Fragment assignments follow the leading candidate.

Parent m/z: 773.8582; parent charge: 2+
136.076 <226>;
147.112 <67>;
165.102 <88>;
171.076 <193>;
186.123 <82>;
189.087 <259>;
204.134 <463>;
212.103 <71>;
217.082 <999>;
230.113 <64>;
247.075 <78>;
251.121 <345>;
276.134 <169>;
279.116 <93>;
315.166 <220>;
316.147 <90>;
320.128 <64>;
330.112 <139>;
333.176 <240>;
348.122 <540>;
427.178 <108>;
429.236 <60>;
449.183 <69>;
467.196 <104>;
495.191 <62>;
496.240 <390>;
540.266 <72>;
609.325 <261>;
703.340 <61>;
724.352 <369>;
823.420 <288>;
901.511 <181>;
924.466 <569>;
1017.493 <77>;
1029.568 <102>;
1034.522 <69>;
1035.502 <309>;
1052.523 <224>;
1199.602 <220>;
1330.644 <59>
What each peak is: y1 +K at 147.112 | y2 +G at 204.134 | y3 +E at 333.176 | y4 +Y at 496.240 | y5 +L at 609.325 | y6 +D at 724.352 | y7 +V at 823.420 | y8 +T at 924.466 | y9 +Q at 1052.523 | y10 +F at 1199.602 | y11 +M at 1330.644 | b2 +TD at 217.082 | b3 +M at 348.122 | b4 +F at 495.191 | y2-H2O at 186.123 | y3-H2O at 315.166 | y3-NH3 at 316.147 | y9-H2O at 1034.522 | y9-NH3 at 1035.502 | b3-H2O at 330.112 | a2 at 189.087 | a3 at 320.128 | a4 at 467.196 | QT-H2O internal at 212.103 | QT internal at 230.113 | DM internal at 247.075 | MF-CO internal at 251.121 | FQ internal at 276.134 | MF internal at 279.116 | TVDL internal at 429.236 | Imm-Y at 136.076
Interpretation: TDMFQTVDLYEGK (prob. 99%)
PTMs: none | Error: -0.2 ppm | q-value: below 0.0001 | Order taken from the database: T1-D2

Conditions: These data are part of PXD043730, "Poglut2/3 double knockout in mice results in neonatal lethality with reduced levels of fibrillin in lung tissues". Taxon: Mus musculus. Proteolytic enzyme: trypsin. Which instrument and fragmentation? Q Exactive and HCD.